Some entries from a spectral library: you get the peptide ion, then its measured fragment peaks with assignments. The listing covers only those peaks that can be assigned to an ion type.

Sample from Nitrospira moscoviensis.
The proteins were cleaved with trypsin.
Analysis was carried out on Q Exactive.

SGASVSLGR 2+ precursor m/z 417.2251
145.060/100 "b2"
432.254/74 "y4"
175.118/52 "y1"
618.354/47 "y6"
86.096/39 "imm. L/I"
72.081/34 "imm. V"
531.321/34 "y5"
60.045/31 "a1"
216.097/28 "b3"
117.065/22 "a2"
285.118/17 "b4-H2O"
159.112/15 "internal SV-CO"
345.223/12 "y3"
187.106/12 "internal SV"
159.076/11 "internal AS"
232.139/11 "y2"
158.091/10 "y1-NH3"
689.386/10 "y7"
173.128/8 "internal SL-CO"
303.128/8 "b4"
201.122/7 "internal SL"
300.675/7 "y6-H2O²⁺"
143.117/6 "internal LG-CO"
129.065/6 "internal GA"
101.071/6 "internal GA-CO"
198.086/6 "b3-H2O"
112.087/6 "imm. R-NH3"
131.081/5 "internal AS-CO"
215.114/5 "y2-NH3"
171.111/4 "internal LG"
328.197/4 "y3-NH3"
169.096/4 "internal SV-H2O"
415.226/3 "y4-NH3"
600.338/3 "y6-H2O"
Posterior probability: 0.99

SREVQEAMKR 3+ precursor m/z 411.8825
175.118/100 "y1"
373.182/82 "b3"
472.250/75 "b4"
634.332/66 "y5"
101.071/63 "imm. Q"
434.252/60 "y3"
505.292/60 "y4"
102.055/59 "imm. E"
600.307/48 "b5"
303.212/43 "y2"
444.254/40 "a4"
104.053/24 "imm. M"
227.113/24 "b2-NH3"
158.092/19 "y1-NH3"
729.349/18 "b6"
244.140/16 "b2"
345.185/15 "a3"
253.148/14 "y4²⁺"
616.322/14 "y5-H2O"
286.185/12 "y2-NH3"
308.665/11 "y5-H2O²⁺"
217.629/10 "y3²⁺"
365.178/8 "b6²⁺"
Posterior probability: 0.99

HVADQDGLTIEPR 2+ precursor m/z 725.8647
209.139/100 "a2"
110.071/75 "imm. H"
237.133/64 "b2"
272.170/61 "y2"
1214.595/48 "y11"
785.445/29 "y7"
175.118/16 "y1"
290.160/15 "b3-H2O"
101.071/10 "imm. Q"
308.171/6 "b3"
255.145/5 "y2-NH3"
423.197/5 "b4"
1143.560/5 "y10"
615.344/4 "y5"
Posterior probability: 0.99

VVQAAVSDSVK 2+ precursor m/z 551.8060
171.148/100 "a2"
101.071/41 "imm. Q"
535.269/38 "y5"
776.411/35 "y8"
129.102/34 "y1-H2O"
147.112/32 "y1"
443.732/28 "y9-H2O²⁺"
199.143/25 "b2"
705.374/23 "y7"
84.081/22 "imm. K-NH3"
84.045/21 "imm. Q-NH3"
88.040/18 "imm. D"
333.210/16 "y3"
887.440/16 "y9-NH3"
130.086/15 "y1-NH3"
634.335/13 "y6"
327.201/11 "b3"
448.235/7 "y4"
389.167/7 "internal VSDS"
Posterior probability: 0.99

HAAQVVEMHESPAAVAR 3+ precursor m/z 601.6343
209.102/100 "b2"
671.381/97 "y7"
800.422/83 "y8"
584.348/69 "y6"
181.108/68 "a2"
175.118/54 "y1"
937.482/44 "y9"
866.416/34 "b8"
507.268/33 "b5"
735.373/32 "b7"
200.101/31 "internal AQ"
262.129/28 "b3-H2O"
408.197/27 "b4"
1068.524/26 "y10"
469.244/25 "y9²⁺"
271.138/24 "internal AAQ"
299.170/22 "internal AQV"
1197.565/20 "y11"
267.107/19 "internal HE"
797.900/18 "y15²⁺"
487.297/17 "y5"
606.335/17 "b6"
648.820/16 "y12²⁺"
502.245/16 "b9²⁺"
269.105/15 "internal MH"
280.138/15 "b3"
782.410/14 "y8-H2O"
479.272/13 "a5"
1296.635/13 "y12"
370.204/12 "internal AAQV"
398.146/11 "internal EMH"
416.262/11 "y4"
534.758/9 "y10²⁺"
158.092/9 "y1-NH3"
Posterior probability: 0.99